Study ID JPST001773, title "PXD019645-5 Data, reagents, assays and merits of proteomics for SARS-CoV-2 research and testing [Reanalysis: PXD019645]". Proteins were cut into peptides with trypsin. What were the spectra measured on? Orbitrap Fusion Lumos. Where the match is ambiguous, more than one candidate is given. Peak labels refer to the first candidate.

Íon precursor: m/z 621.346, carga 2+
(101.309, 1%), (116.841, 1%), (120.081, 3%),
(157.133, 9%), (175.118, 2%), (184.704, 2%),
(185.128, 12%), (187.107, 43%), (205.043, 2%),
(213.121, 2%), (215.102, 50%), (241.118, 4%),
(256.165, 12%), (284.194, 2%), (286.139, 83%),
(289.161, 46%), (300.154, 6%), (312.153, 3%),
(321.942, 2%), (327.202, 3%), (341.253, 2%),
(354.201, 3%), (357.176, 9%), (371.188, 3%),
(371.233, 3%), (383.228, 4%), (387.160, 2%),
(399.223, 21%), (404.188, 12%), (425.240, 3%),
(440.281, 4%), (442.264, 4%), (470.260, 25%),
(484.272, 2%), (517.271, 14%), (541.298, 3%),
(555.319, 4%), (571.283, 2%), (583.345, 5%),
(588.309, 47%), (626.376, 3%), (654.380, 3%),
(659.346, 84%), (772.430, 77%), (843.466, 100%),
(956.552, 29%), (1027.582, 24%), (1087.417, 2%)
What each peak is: 157.13 = int(AL-CO), 175.12 = y(1), 185.13 = int(AL), 187.11 = a(2), 215.10 = b(2), 256.17 = int(ALA), 284.19 = int(VAL), 286.14 = b(3), 289.16 = y(3), 300.15 = int(ALD), 327.20 = int(ALAA), 357.18 = int(ALDG), 387.16 = y(4)-NH3, 399.22 = b(4), 404.19 = y(4), 442.26 = a(5), 470.26 = b(5), 517.27 = y(5), 555.32 = y(12)-NH3^2, 571.28 = y(6)-NH3, 583.35 = b(6), 588.31 = y(6), 654.38 = b(7), 659.35 = y(7), 772.43 = y(8), 843.47 = y(9), 956.55 = y(10), 1027.58 = y(11)
Candidate: DVALALAALDGGR
Conf.: 99%
Calculated mass: 1240.6776 Da
Precursor neutral mass: 1240.677 Da
Order not shown by the fragments: D1-V2